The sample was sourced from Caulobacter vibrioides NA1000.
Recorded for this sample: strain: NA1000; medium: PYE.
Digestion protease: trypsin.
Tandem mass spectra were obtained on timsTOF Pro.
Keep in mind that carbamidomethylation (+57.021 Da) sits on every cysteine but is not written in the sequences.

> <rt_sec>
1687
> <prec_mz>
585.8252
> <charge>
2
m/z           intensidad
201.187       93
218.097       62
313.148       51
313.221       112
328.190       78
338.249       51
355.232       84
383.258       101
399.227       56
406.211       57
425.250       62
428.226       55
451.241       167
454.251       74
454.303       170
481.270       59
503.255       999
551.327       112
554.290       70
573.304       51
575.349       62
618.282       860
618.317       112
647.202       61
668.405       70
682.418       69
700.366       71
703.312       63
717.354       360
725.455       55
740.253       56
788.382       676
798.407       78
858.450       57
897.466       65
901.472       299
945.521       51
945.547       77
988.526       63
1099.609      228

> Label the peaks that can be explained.
y4 = 406.211 | y5 = 503.255 | y6 = 618.282 | y7 = 717.354 | y8 = 788.382 | y9 = 901.472 | y9++ = 451.241 | b5 = 454.303 | b7 = 668.405 | int AVLA = 355.232 | int LAVD = 399.227

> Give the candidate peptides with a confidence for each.
VAVLAVDPSSGR
Conf.: 99%